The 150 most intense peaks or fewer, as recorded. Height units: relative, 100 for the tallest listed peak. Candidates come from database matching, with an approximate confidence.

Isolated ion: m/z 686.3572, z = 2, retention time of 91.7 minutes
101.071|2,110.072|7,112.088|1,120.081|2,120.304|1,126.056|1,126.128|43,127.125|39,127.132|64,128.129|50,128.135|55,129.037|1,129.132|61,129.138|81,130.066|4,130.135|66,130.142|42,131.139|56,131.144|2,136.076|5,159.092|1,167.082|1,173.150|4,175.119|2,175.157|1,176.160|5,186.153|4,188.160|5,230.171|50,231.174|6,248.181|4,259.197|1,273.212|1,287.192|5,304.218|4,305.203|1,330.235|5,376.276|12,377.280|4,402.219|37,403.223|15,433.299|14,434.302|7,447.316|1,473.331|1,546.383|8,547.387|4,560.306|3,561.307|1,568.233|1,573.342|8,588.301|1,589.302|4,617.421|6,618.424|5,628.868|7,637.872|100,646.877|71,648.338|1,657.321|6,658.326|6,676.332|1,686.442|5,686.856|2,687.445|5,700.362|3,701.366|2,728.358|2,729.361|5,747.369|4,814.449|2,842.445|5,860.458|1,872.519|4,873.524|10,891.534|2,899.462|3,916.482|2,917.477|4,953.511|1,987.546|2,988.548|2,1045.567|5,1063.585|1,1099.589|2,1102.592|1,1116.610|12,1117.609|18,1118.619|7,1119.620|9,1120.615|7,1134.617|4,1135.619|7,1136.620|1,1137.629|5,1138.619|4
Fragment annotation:
376.28: y1 +K[TMT6plex]
433.30: y2 +G
546.38: y3 +L
617.42: y4 +A
287.19: b1 +[TMT6plex]-G
402.22: b2 +D
588.30: b3 +W
872.52: y6-H3PO4
987.55: y7-H3PO4
657.32: b4-H3PO4
728.36: b5-H3PO4
259.20: a1
560.31: a3
159.09: imm. W
230.17: intact tag
126.13: tag reporter
127.13: tag reporter
127.13: tag reporter
128.13: tag reporter
128.14: tag reporter
129.13: tag reporter
129.14: tag reporter
130.14: tag reporter
130.14: tag reporter
131.14: tag reporter
131.14: tag reporter
231.17: intact tag isotope
377.28: y1 isotope
403.22: b2 isotope
434.30: y2 isotope
547.39: y3 isotope
561.31: a3 isotope
988.55: y7-H3PO4 isotope
Candidates, best first:
1. [TMT6plex]-GDWS[Phospho]ALGK[TMT6plex] [0.99]
Chemical formula: C53[13C]8H97N12[15N]2O19P
Theoretical neutral mass: 1370.7001 Da
Backbone bonds with an ion: 7 of 7
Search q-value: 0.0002
Protein's organism: Mus musculus
Residues whose order the peaks leave open: none

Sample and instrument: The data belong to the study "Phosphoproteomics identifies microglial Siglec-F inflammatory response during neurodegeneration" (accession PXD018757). organism=Mus musculus. Sample details: method: TMT labelled, phosphopeptide enrichment, LC-MS/MS. Peptides were generated by digestion with trypsin. The technique used to fragment the peptides was HCD.